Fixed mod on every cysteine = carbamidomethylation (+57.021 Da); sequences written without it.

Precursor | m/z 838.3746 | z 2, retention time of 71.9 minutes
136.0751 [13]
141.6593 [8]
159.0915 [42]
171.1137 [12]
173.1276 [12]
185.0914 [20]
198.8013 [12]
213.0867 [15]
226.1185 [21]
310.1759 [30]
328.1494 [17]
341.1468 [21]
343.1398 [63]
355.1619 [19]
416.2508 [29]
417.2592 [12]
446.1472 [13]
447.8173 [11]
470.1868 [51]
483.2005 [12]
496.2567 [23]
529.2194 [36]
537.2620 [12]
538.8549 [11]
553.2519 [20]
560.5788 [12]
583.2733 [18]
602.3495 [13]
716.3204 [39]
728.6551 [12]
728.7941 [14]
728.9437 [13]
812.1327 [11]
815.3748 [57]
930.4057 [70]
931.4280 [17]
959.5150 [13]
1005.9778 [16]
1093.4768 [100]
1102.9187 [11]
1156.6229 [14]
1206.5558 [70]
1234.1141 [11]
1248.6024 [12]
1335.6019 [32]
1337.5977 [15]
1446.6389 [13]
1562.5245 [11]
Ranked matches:
1. DPQELYDVYCFAR | very high
Mods: only the fixed ones | Share of listed intensity explained: 51% | Bonds covered: 8 of 12 | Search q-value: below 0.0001 | Protein: Neurocan core protein (Ncan, P55066) | Location: 243-255 | Observed mass: 1674.735 Da | Order not shown by the fragments: D1-P2, C10-R13
Explained peaks: 136.08 (imm. Y), 185.09 (a2), 213.09 (b2), 226.12 (internal PQ), 341.15 (b3), 355.16 (internal PQE), 470.19 (b4), 553.25 (y4), 583.27 (b5), 716.32 (y5), 815.37 (y6), 930.41 (y7), 1093.48 (y8), 1206.56 (y9), 1335.60 (y10), 1446.64 (y11-NH3)

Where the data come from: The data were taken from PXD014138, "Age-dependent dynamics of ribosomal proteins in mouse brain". Species: Mus musculus. Recorded for this sample: strain: CD-1 IGS. The sample was digested using trypsin. Source instrument: Orbitrap Fusion.